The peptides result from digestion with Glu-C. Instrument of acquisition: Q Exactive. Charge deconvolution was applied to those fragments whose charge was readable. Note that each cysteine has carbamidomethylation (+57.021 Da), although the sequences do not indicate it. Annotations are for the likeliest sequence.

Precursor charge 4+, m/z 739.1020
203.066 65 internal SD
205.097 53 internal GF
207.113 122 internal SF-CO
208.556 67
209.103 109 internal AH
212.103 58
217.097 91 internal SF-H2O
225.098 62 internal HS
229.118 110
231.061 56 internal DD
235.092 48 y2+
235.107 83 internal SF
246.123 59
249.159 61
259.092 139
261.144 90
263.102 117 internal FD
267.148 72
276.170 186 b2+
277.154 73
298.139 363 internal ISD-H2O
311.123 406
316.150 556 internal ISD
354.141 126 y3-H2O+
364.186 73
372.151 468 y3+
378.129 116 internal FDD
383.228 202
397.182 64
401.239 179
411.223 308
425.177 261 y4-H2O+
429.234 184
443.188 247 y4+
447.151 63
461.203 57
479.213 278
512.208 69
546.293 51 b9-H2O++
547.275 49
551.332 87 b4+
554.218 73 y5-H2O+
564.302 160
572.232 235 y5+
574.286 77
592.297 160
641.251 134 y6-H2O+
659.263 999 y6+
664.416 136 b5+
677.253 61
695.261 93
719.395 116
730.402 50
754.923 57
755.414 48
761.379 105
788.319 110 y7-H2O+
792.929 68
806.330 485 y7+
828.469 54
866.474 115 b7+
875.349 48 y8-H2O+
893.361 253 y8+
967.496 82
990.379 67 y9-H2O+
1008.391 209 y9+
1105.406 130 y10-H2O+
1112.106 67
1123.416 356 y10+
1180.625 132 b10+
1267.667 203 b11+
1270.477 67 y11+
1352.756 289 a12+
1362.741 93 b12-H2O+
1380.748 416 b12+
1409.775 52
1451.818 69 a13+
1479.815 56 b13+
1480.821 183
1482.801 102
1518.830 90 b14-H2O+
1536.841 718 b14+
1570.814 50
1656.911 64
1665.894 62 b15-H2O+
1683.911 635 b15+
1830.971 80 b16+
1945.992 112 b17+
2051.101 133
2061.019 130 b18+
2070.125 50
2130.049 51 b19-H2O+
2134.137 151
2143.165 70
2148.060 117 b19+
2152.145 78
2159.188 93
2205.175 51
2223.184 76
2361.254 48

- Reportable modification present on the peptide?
  No modification to report.

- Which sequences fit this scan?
  FKKFISDKDASIVGFFDDSFSEAHSE, firm, 99%

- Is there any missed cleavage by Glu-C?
  1: after E22.

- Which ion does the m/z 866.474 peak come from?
  The signal at m/z 866.474 is annotated b7+: the first 7 residues (FKKFISD), charge 1+.